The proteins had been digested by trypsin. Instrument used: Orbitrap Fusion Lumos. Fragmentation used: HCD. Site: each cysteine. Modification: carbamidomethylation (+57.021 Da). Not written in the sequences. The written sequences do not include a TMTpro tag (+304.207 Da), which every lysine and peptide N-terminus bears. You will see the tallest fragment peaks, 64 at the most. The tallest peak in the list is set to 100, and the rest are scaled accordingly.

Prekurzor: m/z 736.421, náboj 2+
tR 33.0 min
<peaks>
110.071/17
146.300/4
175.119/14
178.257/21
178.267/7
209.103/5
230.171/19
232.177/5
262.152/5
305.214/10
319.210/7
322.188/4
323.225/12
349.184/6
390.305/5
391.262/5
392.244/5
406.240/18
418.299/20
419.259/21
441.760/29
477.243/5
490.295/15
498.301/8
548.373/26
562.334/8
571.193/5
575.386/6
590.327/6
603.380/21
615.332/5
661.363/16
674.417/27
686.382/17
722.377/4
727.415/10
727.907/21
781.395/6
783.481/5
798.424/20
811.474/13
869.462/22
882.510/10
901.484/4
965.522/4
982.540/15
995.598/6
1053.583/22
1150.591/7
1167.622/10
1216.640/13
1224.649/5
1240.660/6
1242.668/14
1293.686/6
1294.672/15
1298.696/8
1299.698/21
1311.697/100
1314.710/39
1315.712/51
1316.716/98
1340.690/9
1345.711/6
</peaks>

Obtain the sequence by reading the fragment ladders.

Precursor record: m/z 736.421 | charge 2+ | neutral mass 1470.827 Da.

y ions in order from the C-terminus, measured from water plus a proton (19.018):
y1 175.119: +156.101 = R
y2 262.152: +87.033 = S
y3 349.184: +87.032 = S
y4 477.243: +128.059 = Q
y5 590.327: +113.084 = L/I
y6 661.363: +71.036 = A
y7 798.424: +137.061 = H
y8 869.462: +71.038 = A
y9 982.540: +113.078 = L/I
y10 1053.583: +71.043 = A
What is left from the last y ion to MH+: 418.25 = N with the terminal +304.21

b ladder from the N-terminus, baseline proton = 1.007:
b1 419.259: +418.252 = N with the terminal +304.21
b2 490.295: +71.036 = A
b3 603.380: +113.085 = L/I
b4 674.417: +71.037 = A
b5 811.474: +137.057 = H
b6 882.510: +71.036 = A
b7 995.598: +113.088 = L/I

NALAHALQSSR is the matched peptide, and its calculated mass is 1470.823 Da. Telling L from I takes more than these masses.

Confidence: almost certain
Peak annotations:
175.119  y1 +R
262.152  y2 +S
349.184  y3 +S
477.243  y4 +Q
590.327  y5 +L
661.363  y6 +A
798.424  y7 +H
869.462  y8 +A
982.540  y9 +L
1053.583  y10 +A
419.259  b1 +N
490.295  b2 +A
603.380  b3 +L
674.417  b4 +A
811.474  b5 +H
406.240  b5²⁺
882.510  b6 +A
441.760  b6²⁺
995.598  b7 +L
498.301  b7²⁺
562.334  b8²⁺ +Q
781.395  y7-NH3
965.522  y9-NH3
391.262  a1
575.386  a3
783.481  a5
727.415  precursor-H2O²⁺
727.907  precursor-NH3²⁺
322.188  internal-LAH
110.071  immonium H
305.214  intact tag